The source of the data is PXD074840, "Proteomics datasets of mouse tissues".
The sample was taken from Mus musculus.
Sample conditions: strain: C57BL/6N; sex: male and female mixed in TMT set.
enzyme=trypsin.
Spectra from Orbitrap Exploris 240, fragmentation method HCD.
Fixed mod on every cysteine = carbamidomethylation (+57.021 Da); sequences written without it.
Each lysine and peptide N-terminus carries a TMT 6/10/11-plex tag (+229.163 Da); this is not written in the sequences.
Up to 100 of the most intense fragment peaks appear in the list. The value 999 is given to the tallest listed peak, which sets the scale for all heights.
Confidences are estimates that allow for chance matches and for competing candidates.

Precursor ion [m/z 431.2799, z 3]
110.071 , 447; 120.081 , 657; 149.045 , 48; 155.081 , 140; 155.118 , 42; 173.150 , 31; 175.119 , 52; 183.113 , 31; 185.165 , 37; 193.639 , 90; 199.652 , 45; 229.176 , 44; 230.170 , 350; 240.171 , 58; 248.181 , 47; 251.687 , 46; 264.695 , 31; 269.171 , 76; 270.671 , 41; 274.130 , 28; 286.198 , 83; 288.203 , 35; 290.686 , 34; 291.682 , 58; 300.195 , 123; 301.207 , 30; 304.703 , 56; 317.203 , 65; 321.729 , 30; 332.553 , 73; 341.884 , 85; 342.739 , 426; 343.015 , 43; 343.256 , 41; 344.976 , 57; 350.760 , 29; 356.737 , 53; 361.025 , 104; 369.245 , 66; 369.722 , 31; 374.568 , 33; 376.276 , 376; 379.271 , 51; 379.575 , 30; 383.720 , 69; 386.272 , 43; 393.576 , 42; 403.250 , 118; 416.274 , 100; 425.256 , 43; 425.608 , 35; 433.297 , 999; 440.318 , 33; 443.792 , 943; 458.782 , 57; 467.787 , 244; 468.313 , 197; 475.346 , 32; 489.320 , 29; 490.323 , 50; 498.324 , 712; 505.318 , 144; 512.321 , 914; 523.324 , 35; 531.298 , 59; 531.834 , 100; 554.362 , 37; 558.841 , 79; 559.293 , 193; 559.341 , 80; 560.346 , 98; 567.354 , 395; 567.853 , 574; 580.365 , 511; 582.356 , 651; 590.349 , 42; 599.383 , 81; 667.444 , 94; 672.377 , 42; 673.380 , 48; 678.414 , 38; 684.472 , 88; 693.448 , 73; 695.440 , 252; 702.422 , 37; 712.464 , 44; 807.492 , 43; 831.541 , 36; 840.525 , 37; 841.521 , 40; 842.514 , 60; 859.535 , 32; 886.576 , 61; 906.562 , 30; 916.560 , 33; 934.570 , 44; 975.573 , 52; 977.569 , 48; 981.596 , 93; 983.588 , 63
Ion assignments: 120.081 (immonium F), 193.639 (b1++), 230.170 (cleaved tag), 290.686 (y3++), 291.682 (b3-NH3++), 300.195 (b3++), 356.737 (b4++), 376.276 (y1), 386.272 (b1), 416.274 (y2-NH3), 425.608 (parent-NH3+++), 433.297 (y2), 458.782 (b6++), 468.313 (b2-NH3), 580.365 (y3), 582.356 (b3-NH3), 599.383 (b3), 684.472 (a4), 693.448 (y4), 695.440 (b4-NH3), 712.464 (b4), 807.492 (y5), 831.541 (a5), 841.521 (b5-H2O), 842.514 (b5-NH3), 859.535 (b5), 906.562 (y6), 916.560 (b6)
Rank 1: RVNLFGK
Probability correct: 99%
Other contenders: none in contention
Modified residues: only the fixed ones | Monoisotopic mass: 1290.8178 Da | Bonds covered: 6 of 6 | Protein's organism: Mus musculus | Residues the ladder does not order: none